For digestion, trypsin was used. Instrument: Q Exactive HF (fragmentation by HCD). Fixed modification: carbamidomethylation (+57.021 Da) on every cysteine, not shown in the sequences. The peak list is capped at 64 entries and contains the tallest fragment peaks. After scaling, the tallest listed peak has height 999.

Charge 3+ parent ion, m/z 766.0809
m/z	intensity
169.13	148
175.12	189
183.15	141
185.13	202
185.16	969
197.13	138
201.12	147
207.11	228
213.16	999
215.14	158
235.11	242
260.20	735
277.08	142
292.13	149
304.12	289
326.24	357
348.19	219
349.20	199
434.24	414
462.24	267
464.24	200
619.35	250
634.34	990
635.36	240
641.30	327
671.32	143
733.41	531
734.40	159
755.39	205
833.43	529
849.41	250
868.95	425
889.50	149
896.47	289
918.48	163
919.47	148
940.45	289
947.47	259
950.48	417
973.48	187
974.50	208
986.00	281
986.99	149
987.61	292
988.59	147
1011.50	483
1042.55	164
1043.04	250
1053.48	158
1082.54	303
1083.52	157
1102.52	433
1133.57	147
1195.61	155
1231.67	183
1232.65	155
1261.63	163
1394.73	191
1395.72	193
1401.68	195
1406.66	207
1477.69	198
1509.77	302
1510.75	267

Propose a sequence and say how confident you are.
LVLAYAGVDYEDVRIPFDLK
How sure: 99%

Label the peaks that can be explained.
185.16 is a2, 213.16 is b2, 260.20 is y2, 292.13 is int. YAG, 326.24 is b3, 348.19 is int. LAY, 619.35 is y5, 755.39 is y12++, 833.43 is y14++, 868.95 is y15++, 950.48 is y16++, 986.00 is y17++, 987.61 is y8, 1042.55 is y18++, 1043.04 is y18++ isotope, 1231.67 is y10, 1394.73 is y11, 1395.72 is y11 isotope, 1509.77 is y12